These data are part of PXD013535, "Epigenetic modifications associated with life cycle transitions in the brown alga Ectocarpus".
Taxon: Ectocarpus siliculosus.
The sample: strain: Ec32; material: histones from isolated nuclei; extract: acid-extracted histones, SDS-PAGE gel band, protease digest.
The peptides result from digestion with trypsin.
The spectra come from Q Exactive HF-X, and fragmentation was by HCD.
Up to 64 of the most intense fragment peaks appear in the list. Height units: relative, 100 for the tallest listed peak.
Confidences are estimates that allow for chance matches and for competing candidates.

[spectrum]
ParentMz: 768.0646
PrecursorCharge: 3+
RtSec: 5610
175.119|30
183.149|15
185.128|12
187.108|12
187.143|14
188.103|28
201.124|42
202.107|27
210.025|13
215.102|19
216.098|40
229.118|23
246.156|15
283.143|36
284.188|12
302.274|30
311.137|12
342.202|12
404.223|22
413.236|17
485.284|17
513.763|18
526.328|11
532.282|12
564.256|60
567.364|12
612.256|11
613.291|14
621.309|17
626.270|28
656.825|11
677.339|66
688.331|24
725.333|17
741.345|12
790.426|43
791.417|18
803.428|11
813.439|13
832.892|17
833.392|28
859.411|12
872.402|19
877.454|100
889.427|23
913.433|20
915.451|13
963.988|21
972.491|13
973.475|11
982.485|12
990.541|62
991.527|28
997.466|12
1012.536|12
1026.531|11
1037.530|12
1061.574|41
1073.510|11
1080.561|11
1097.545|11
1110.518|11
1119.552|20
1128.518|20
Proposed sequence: NTPGGNTVSTAQLAISLLC[Carbamidomethyl]SAAR
Estimated confidence: confident
Molecular formula: C95H164N30O34S
Theoretical neutral mass: 2301.1747 Da
Share of listed intensity explained: 39%
Cleavage: one end was not made by the enzyme
Peak labels: y1 at 175.12 | a2 at 188.10 | b2 at 216.10 | y2 at 246.16 | y4 at 404.22 | y5 at 564.26 | y6 at 677.34 | b8 at 741.35 | y7 at 790.43 | y8 at 877.45 | y9 at 990.54 | y10 at 1061.57 | b12-H2O at 1110.52 | b12 at 1128.52